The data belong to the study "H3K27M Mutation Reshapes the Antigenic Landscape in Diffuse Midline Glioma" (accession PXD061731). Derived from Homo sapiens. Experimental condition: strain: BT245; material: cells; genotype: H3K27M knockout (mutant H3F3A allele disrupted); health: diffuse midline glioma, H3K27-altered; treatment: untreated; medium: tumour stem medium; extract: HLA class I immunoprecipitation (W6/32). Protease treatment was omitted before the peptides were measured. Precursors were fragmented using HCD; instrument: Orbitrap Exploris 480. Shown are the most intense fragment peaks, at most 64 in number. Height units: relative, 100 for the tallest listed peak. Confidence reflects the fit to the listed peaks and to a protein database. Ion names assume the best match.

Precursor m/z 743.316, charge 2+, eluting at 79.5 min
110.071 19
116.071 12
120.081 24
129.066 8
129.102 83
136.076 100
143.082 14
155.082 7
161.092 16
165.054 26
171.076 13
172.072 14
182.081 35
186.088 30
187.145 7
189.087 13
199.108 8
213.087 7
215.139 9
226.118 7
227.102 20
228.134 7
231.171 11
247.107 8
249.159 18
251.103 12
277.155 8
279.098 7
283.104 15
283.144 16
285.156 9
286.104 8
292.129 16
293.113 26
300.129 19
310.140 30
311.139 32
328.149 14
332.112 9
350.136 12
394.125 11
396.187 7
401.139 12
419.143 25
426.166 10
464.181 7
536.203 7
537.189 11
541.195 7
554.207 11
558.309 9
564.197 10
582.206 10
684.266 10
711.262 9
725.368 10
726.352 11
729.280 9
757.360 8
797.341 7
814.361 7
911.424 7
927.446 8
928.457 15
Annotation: 136.076 immonium Y, 182.081 y1, 310.140 y2, 293.113 y2-17, 419.143 b4, 120.081 immonium F, 300.129 NGQ internal, 161.092 a2, 292.129 y2-18, 189.087 b2, 171.076 b2-18, 350.136 y3-17, 554.207 a5, 394.125 DDY internal, 564.197 b5-18, 426.166 DYF internal, 582.206 b5, 729.280 b6, 285.156 ING internal, 711.262 b6-18, 332.112 TDD internal, 286.104 b3-18, 757.360 y6, 464.181 y4-17, 541.195 DDYF internal
Peptide matches:
1. STDDYFYINGQY (firm)
Mods: none | Calculated monoisotopic mass: 1484.6096 Da | Bonds covered: 6 of 11 | Protein: NEDD4-binding protein 2 (N4BP2, Q86UW6) | Organism: Homo sapiens | Precursor neutral mass: 1484.617 Da | Stretches of unproven order: S1-T2, Y7-G10